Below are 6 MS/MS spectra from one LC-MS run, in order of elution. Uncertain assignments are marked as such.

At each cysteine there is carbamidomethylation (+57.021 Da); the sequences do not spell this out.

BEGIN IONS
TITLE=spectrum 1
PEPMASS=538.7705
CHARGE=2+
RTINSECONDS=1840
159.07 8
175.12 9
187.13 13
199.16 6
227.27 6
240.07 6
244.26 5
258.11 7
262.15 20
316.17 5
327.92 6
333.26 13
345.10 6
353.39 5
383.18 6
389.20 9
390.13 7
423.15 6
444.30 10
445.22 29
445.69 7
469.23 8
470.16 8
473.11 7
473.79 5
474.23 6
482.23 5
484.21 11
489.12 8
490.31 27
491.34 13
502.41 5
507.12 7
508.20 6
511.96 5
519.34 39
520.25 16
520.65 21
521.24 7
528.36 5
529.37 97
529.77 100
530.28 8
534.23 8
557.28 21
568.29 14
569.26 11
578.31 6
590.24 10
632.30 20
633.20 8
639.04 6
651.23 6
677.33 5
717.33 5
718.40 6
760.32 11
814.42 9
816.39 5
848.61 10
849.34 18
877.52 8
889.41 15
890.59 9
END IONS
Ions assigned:
m/z 175.12: y1
m/z 262.15: y2
m/z 333.26: y3
m/z 519.34: y5
m/z 632.30: y6
m/z 760.32: y7
m/z 889.41: y8
m/z 445.22: y8(2+)
m/z 187.13: b2
m/z 444.30: b4
m/z 557.28: b5
m/z 814.42: b8
m/z 159.07: a2
m/z 529.77: prec-18(2+)
m/z 520.25: y5 13C
m/z 633.20: y6 13C
m/z 890.59: y8 13C
Putative peptide: SVEQIDAASR via the M+1 peak
Confidence: 99%
Lower-ranked matches: none found
Calculated mass: 1074.5306 Da
Order not fixed by the main ion series: S1-V2, D6-A7

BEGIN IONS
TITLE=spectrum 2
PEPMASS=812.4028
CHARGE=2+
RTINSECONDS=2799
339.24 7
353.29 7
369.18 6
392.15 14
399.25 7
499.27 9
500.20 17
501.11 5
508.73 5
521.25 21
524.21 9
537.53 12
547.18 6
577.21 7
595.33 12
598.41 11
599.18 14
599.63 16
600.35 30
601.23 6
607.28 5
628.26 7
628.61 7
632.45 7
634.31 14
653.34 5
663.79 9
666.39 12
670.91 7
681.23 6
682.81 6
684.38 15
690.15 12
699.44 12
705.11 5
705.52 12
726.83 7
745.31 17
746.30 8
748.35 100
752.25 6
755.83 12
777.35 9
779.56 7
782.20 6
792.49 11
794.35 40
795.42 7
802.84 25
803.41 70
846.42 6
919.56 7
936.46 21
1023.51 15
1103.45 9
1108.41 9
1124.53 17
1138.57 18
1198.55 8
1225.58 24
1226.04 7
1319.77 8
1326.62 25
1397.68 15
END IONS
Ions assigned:
m/z 392.15: y4
m/z 521.25: y5
m/z 634.31: y6
m/z 705.52: y7
m/z 792.49: y8
m/z 936.46: y10
m/z 1023.51: y11
m/z 1138.57: y12
m/z 1225.58: y13
m/z 1326.62: y14
m/z 663.79: y14(2+)
m/z 1397.68: y15
m/z 699.44: y15(2+)
m/z 755.83: y16(2+)
m/z 399.25: b4
m/z 745.31: b8
m/z 1103.45: b12
m/z 1319.77: b14
m/z 803.41: prec-18(2+)
m/z 746.30: b8 13C
Putative peptide: LIATSDSGSSAIESGTK
Confidence: 99%
Lower-ranked matches: none found
Calculated mass: 1622.7999 Da
Specificity: one end was not made by the enzyme
Order not fixed by the main ion series: G15-K17

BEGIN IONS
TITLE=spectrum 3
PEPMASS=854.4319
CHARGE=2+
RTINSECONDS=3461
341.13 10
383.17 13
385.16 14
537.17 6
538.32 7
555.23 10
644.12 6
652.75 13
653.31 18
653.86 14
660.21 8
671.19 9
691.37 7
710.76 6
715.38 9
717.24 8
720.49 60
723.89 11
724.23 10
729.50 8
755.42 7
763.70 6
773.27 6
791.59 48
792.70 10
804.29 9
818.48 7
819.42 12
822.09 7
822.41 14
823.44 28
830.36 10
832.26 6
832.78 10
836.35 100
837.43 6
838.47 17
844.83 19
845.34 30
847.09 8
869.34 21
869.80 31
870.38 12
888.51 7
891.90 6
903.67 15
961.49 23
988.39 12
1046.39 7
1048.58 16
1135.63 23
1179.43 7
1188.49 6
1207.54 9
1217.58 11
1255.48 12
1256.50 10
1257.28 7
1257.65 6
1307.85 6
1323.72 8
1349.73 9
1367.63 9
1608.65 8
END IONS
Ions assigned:
m/z 385.16: y3
m/z 720.49: y6
m/z 791.59: y7
m/z 961.49: y9
m/z 1048.58: y10
m/z 1135.63: y11
m/z 1307.85: y13
m/z 1608.65: y16
m/z 660.21: b7
m/z 804.29: b9
m/z 988.39: b11
m/z 1323.72: b14
m/z 1188.49: y12-18
m/z 383.17: b4-18
m/z 555.23: b6-18
m/z 845.34: prec-18(2+)
m/z 792.70: y7 13C
Putative peptide: (+27.99)-AATETASSGLAPTHPIR
Confidence: 80%
Lower-ranked matches: other 20%

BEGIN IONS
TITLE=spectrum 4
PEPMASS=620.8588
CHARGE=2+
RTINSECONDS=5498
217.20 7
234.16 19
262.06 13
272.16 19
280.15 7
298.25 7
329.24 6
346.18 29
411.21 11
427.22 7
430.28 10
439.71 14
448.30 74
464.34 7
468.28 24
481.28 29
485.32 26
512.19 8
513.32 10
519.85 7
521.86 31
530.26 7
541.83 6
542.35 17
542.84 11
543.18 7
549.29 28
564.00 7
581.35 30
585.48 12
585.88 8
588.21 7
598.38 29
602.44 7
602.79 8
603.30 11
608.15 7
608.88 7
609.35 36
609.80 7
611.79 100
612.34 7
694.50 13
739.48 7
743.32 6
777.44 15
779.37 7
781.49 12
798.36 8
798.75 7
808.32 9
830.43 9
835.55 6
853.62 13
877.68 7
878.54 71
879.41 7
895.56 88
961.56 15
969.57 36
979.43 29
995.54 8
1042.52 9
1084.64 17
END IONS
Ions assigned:
m/z 272.16: y2
m/z 485.32: y4
m/z 598.38: y5
m/z 798.36: y7
m/z 895.56: y8
m/z 448.30: y8(2+)
m/z 1042.52: y9
m/z 521.86: y9(2+)
m/z 346.18: b3
m/z 530.26: b5
m/z 969.57: b9
m/z 411.21: y3-17
m/z 468.28: y4-17
m/z 581.35: y5-17
m/z 694.50: y6-17
m/z 781.49: y7-17
m/z 877.68: y8-18
m/z 878.54: y8-17
m/z 512.19: b5-18
m/z 611.79: prec-18(2+)
m/z 879.41: y8-17 13C
Putative peptide: (+27.99)-AVFPSIIGRPR
Confidence: 80%
Lower-ranked matches: other 20%

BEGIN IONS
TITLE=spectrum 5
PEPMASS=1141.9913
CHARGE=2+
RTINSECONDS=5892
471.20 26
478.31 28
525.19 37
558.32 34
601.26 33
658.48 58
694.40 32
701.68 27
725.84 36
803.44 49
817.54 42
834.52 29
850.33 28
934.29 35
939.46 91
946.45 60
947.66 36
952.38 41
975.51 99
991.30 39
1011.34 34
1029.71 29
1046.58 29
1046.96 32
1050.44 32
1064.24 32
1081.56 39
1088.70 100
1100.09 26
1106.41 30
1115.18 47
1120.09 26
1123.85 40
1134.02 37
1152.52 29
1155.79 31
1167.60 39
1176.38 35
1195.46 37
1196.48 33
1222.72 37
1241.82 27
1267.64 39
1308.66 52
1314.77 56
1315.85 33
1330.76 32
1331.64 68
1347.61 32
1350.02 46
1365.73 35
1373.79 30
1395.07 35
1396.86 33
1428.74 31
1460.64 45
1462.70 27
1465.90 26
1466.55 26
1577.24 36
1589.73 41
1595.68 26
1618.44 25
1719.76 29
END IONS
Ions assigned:
m/z 803.44: y8
m/z 975.51: y10
m/z 1088.70: y11
m/z 1331.64: y13
m/z 1460.64: y14
m/z 1589.73: y15
m/z 694.40: b7
m/z 952.38: b9
m/z 1195.46: b11
m/z 1308.66: b12
m/z 1365.73: b13
m/z 1595.68: b15
m/z 1347.61: b13-18
m/z 1462.70: b14-18
m/z 934.29: b9-18 or y17(2+)
m/z 1196.48: b11 13C
Putative peptide: GPFGGYDEEGWLGDN(+0.98)GAGEQVK
Confidence: 85%
Lower-ranked matches: other 15%
Calculated mass: 2281.9764 Da
Order not fixed by the main ion series: G1-D7, G10-W11, G16-K22

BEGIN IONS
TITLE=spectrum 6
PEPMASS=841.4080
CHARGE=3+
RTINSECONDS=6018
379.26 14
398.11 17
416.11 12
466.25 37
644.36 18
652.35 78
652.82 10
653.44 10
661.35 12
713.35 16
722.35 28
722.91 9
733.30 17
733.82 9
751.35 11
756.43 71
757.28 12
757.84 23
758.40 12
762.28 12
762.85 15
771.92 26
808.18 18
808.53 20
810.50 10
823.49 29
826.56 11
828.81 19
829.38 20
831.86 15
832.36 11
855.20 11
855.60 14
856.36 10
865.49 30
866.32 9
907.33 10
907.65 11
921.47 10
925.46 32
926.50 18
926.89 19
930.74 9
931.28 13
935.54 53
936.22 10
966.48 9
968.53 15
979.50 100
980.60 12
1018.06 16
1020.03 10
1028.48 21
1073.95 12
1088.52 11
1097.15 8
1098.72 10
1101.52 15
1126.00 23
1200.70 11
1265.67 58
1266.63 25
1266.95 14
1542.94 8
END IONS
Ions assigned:
m/z 379.26: y3
m/z 466.25: y4
m/z 652.35: y5
m/z 751.35: y6
m/z 808.53: y7
m/z 865.49: y8
m/z 979.50: y9
m/z 661.35: y12(2+)
m/z 1018.06: y19(2+)
m/z 1097.15: y21(2+)
m/z 416.11: b5
m/z 1101.52: b12
m/z 1200.70: b13
m/z 722.35: b15(2+)
m/z 771.92: b16(2+)
m/z 828.81: b17(2+)
m/z 935.54: b20(2+)
m/z 1028.48: b21(2+)
m/z 713.35: b15-18(2+)
m/z 762.85: b16-18(2+)
m/z 866.32: y8 13C
m/z 980.60: y9 13C
Putative peptide: AASVSAGGYHSIVQDVNGGVWSFGR via the M+1 peak
Confidence: 99%
Lower-ranked matches: none found
Calculated mass: 2520.2146 Da
Order not fixed by the main ion series: A1-V4, G7-I12, Q14-D15, F23-R25

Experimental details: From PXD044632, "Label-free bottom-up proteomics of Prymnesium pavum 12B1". The sample material stems from Prymnesium parvum. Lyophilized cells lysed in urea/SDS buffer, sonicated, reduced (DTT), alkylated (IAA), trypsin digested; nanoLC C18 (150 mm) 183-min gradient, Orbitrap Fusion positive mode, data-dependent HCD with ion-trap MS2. Recorded for this sample: strain: 12B1; material: lyophilized cell pellet; extract: tryptic peptides (urea/SDS lysate). Proteins were cut into peptides with trypsin. The peptide ions were fragmented by CID; the mass spectrometer was Orbitrap Fusion. Fragments were measured at unit resolution, so match them within 0.5 m/z.